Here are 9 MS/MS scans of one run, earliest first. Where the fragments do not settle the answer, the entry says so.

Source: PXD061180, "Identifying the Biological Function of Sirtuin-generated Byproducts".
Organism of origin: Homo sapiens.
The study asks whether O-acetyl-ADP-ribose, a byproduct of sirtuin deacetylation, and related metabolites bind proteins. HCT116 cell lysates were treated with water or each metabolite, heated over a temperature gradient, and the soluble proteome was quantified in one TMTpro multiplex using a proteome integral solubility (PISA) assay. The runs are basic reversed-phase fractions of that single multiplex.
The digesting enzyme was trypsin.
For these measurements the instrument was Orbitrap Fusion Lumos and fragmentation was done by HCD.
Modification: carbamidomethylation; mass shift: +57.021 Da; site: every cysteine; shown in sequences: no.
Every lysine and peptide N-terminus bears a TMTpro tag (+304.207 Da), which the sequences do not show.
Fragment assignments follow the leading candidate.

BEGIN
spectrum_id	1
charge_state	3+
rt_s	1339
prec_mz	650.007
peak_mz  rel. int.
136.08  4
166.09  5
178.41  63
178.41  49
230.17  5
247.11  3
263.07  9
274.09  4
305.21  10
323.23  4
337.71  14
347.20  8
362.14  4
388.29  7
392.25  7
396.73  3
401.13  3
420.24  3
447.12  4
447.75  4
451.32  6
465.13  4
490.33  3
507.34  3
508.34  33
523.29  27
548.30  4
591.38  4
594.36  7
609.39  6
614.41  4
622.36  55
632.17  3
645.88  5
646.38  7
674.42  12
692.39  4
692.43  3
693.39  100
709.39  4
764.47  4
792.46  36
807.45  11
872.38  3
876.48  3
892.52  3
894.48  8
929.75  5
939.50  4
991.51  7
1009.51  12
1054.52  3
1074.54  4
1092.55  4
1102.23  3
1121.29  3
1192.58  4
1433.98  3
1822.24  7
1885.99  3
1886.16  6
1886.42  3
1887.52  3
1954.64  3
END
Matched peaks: y1 +K (451.32), y2 +G (508.34), y3 +T (609.39), y4 +T[Dehydrated] (692.43), y5 +D (807.45), y6 +S (894.48), y6++ (447.75), y7 +D (1009.51), b1 +S (392.25), b2 +M (523.29), b3 +V (622.36), b4 +A (693.39), b5 +V (792.46), b6 +M[Oxidation] (939.50), b7 +D (1054.52), y2-H2O (490.33), y3-H2O (591.38), y4-H2O (674.42), y4-H2O++ (337.71), y6-H2O (876.48), y7-H2O (991.51), y8-CH4SO (1092.55), b9-CH4SO (1192.58), a3 (594.36), a5 (764.47), int(VM[Oxidation]) (247.11), int(M[Oxidation]D) (263.07), int(VM[Oxidation]D) (362.14), int(DSDT[Dehydrated]) (401.13), int(M[Oxidation]DSD) (465.13), intact tag (305.21)
Peptide call: SMVAVM[Oxidation]DSDT[Dehydrated]TGK - medium; alternatively SMVAVM[Oxidation]DSDTT[Dehydrated]GK - very low

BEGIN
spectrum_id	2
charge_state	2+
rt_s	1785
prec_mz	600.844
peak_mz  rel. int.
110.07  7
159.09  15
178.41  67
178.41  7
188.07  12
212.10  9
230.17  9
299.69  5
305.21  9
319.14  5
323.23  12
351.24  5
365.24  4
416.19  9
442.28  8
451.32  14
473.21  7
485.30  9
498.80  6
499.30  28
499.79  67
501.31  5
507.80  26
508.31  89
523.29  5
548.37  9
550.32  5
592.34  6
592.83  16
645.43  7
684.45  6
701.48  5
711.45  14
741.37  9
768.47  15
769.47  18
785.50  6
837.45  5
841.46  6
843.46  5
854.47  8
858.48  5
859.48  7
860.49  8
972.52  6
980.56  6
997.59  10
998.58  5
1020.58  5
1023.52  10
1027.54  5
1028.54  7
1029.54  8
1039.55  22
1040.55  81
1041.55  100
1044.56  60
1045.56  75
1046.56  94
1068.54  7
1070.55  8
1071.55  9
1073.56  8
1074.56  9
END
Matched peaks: y2 +NW (319.14), y3 +P (416.19), y4 +G (473.21), b5 (785.50), b7++ +PN (498.80), b2-NH3 (501.31), b4-NH3 (711.45), b5-NH3 (768.47), immonium W (159.09), intact tag (305.21)
Peptide call: RGPLGPNW - medium

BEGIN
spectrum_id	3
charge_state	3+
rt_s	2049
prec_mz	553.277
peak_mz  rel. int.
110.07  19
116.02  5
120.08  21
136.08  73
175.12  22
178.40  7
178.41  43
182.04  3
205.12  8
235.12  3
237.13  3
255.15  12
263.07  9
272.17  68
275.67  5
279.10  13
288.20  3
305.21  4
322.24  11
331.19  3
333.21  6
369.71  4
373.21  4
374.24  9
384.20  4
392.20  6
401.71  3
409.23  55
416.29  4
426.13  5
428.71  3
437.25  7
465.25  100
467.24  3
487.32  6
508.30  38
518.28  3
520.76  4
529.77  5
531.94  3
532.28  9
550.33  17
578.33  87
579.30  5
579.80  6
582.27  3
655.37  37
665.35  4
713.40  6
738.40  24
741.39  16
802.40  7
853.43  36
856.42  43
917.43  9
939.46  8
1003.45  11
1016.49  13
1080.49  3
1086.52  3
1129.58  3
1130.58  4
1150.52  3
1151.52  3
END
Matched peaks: y1 +R (175.12), y2 +P (272.17), y3 +H (409.23), y3++ (205.12), y4 +V (508.30), y5 +F (655.37), y6 +M[Oxidation] (802.40), y6++ (401.71), y7 +D (917.43), y8 +Y (1080.49), b1 +C (465.25), b2 +I (578.33), b3 +Y (741.39), b4 +D (856.42), b5 +M[Oxidation] (1003.45), b6 +F (1150.52), y2-NH3 (255.15), y3-NH3 (392.20), y6-CH4SO (738.40), y6-CH4SO++ (369.71), y7-CH4SO (853.43), y8-CH4SO (1016.49), y9-CH4SO (1129.58), b5-CH4SO (939.46), b6-CH4SO (1086.52), a1 (437.25), a2 (550.33), a3 (713.40), precursor-CH4SO+++ (531.94), int(HP) (235.12), int(VH) (237.13), int(DM[Oxidation]) (263.07), int(YD) (279.10), int(FVH) (384.20), int(YDM[Oxidation]) (426.13), immonium H (110.07), immonium F (120.08), immonium Y (136.08), intact tag (305.21), b6 isotope (1151.52)
Peptide call: CIYDM[Oxidation]FVHPR - high

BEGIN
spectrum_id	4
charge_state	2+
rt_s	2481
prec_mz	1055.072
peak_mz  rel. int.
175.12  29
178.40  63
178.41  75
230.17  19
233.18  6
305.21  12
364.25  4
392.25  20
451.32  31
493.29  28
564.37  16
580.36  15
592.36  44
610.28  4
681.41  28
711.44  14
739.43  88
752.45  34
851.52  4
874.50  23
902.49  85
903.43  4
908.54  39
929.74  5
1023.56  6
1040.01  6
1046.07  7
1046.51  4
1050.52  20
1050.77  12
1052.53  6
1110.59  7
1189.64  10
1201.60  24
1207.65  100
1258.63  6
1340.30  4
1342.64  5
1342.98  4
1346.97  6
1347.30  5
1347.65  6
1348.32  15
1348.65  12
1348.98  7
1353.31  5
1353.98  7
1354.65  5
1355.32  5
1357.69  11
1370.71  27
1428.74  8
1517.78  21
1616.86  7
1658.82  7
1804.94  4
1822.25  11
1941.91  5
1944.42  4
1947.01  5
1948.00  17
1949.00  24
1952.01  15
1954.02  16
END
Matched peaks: y1 +K (451.32), y2 +E (580.36), y3 +T (681.41), y4 +A (752.45), y5 +V (851.52), y6 +G (908.54), y7 +D (1023.56), y8 +S (1110.59), y9 +P (1207.65), y10 +Y (1370.71), y11 +F (1517.78), y12 +V (1616.86), b1 +S (392.25), b2 +T (493.29), b3 +V (592.36), b4 +F (739.43), b5 +Y (902.49), b8 +PSD (1201.60), b9 +G (1258.63), b10 +V (1357.69), b11 +A (1428.74), b13 +TE (1658.82), y9-H2O (1189.64), a1 (364.25), a3 (564.37), a4 (711.44), a5 (874.50), precursor-H2O++ (1046.07), intact tag (305.21)
Peptide call: STVFYPSDGVATEK - high

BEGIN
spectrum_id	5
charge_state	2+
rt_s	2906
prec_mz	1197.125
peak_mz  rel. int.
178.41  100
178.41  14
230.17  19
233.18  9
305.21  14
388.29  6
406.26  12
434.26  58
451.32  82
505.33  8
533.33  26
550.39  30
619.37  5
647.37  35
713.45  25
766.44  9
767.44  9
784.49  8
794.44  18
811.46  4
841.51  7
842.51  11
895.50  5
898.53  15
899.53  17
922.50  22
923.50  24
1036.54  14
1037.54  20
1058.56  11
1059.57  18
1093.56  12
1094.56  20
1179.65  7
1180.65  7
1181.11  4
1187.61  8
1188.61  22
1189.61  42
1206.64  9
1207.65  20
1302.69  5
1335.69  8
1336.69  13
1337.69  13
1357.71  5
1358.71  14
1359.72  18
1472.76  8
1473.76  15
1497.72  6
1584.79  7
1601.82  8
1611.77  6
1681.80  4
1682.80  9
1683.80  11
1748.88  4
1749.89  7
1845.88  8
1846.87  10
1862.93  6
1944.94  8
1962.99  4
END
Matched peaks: y1 +K (451.32), y2 +V (550.39), y3 +Y (713.45), y4 +A (784.49), y5 +G (841.51), y6 +G (898.53), y7 +C (1058.56), y8 +E (1187.61), y10 +GI (1357.71), b1 +E (434.26), b2 +V (533.33), b3 +N (647.37), b4 +F (794.44), b5 +Q (922.50), b6 +N (1036.54), b7 +G (1093.56), b8 +I (1206.64), b9 +E (1335.69), b8-NH3 (1189.61), a1 (406.26), a2 (505.33), a3 (619.37), a4 (766.44), precursor-NH3++ (1188.61), intact tag (305.21), y6 isotope (899.53), b5 isotope (923.50)
Peptide call: EVNFQNGIECGGAYVK - high

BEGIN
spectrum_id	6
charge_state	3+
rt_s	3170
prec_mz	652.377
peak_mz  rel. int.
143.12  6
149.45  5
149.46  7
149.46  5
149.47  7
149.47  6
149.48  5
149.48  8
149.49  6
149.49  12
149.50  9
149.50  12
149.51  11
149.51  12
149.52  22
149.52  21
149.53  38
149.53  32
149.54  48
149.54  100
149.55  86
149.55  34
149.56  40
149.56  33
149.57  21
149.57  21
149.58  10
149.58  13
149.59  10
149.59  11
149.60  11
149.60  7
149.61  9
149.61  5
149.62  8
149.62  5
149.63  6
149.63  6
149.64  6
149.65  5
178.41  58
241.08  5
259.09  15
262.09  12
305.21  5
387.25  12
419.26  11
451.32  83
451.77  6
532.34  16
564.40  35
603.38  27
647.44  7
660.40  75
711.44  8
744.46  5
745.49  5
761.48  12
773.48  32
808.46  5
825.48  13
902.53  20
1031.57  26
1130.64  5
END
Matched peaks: y1 +K (451.32), y2 +I (564.40), y3 +M[Oxidation] (711.44), y4 +N (825.48), b1 +N (419.26), b2 +I (532.34), b3 +A (603.38), b4 +G (660.40), b5 +I (773.48), b6 +E (902.53), b7 +E (1031.57), b8 +V (1130.64), y3-CH4SO (647.44), y4-CH4SO (761.48), y4-NH3 (808.46), a5 (745.49), intact tag (305.21)
Peptide call: NIAGIEEVNM[Oxidation]IK - high

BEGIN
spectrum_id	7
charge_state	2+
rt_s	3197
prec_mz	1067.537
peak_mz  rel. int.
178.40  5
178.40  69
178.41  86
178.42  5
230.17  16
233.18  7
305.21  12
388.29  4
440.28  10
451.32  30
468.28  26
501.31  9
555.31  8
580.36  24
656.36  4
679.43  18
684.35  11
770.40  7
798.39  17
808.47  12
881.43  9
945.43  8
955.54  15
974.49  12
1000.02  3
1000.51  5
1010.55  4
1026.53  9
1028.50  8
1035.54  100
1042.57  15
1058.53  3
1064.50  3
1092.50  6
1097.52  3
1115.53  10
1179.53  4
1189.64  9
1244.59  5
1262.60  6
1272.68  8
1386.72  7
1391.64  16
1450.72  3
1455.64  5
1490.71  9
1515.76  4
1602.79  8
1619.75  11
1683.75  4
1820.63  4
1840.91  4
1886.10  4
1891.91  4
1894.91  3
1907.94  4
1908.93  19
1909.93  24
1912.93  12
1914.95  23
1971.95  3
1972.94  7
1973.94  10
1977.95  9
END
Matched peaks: y1 +K (451.32), y2 +E (580.36), y3 +V (679.43), y4 +E (808.47), y5 +F (955.54), y6 +S (1042.57), y7 +F (1189.64), y9 +NM[Oxidation] (1450.72), b1 +Y (468.28), b2 +S (555.31), b3 +E (684.35), b4 +N (798.39), b5 +M[Oxidation] (945.43), b6 +F (1092.50), b7 +S (1179.53), b9 +FE (1455.64), b11 +VE (1683.75), y8-CH4SO (1272.68), y9-CH4SO (1386.72), y10-CH4SO (1515.76), y11-CH4SO (1602.79), b5-CH4SO (881.43), b6-CH4SO (1028.50), b7-CH4SO (1115.53), b8-CH4SO (1262.60), b9-CH4SO (1391.64), b10-CH4SO (1490.71), b11-CH4SO (1619.75), a1 (440.28), a3 (656.36), a4 (770.40), a6 (1064.50), precursor-CH4SO++ (1035.54), precursor-H2O++ (1058.53), intact tag (305.21)
Peptide call: YSENM[Oxidation]FSFEVEK - high

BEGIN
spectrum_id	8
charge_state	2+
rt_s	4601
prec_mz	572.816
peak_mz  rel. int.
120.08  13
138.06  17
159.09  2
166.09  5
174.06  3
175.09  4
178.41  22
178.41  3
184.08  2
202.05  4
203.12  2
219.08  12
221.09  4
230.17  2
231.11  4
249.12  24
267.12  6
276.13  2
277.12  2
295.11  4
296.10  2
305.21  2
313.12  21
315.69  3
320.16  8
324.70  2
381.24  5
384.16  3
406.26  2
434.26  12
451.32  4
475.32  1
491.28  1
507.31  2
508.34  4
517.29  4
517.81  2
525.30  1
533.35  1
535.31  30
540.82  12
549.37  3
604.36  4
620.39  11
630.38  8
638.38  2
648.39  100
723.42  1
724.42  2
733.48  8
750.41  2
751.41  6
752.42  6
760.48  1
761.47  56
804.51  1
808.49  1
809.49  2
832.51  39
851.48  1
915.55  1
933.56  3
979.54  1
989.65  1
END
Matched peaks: y1 +F (166.09), y2 +M[Oxidation] (313.12), y3 +A (384.16), b1 +E (434.26), b2 +T (535.31), b3 +L (648.39), b4 +L (761.47), b5 +A (832.51), b6 +M[Oxidation] (979.54), y2-CH4SO (249.12), y2-H2O (295.11), y3-CH4SO (320.16), b2-H2O (517.29), b3-H2O (630.38), b6-CH4SO (915.55), a1 (406.26), a2 (507.31), a3 (620.39), a4 (733.48), a5 (804.51), precursor-CH4SO++ (540.82), int(AM[Oxidation]) (219.08), immonium F (120.08), intact tag (305.21)
Peptide call: ETLLAM[Oxidation]F - high

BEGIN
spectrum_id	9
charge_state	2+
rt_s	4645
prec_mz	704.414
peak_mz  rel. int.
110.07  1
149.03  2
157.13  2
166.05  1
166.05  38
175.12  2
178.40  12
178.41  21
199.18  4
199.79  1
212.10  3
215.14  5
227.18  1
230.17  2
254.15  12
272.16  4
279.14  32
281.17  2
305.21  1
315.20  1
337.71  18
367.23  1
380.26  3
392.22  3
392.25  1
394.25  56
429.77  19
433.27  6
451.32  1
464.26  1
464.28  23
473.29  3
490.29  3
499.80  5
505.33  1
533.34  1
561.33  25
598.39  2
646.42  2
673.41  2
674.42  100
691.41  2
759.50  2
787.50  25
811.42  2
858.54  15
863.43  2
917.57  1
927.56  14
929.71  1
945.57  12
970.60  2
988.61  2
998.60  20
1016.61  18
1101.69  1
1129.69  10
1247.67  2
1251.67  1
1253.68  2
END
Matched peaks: y1 +M[Oxidation] (166.05), y2 +I (279.14), y3 +L (392.22), b1 +Q (433.27), b2 +G (490.29), b3 +A (561.33), b4 +L (674.42), b5 +I (787.50), b6 +A (858.54), b7 +S (945.57), b8 +A (1016.61), b9 +L (1129.69), y2-CH4SO (215.14), b7-H2O (927.56), b8-H2O (998.60), a3 (533.34), a4 (646.42), a5 (759.50), a7 (917.57), a8 (988.61), a9 (1101.69), int(LI-CO) (199.18), int(LI) (227.18), int(IAS-H2O) (254.15), int(IAS) (272.16), intact tag (305.21)
Peptide call: QGALIASALIM[Oxidation] - high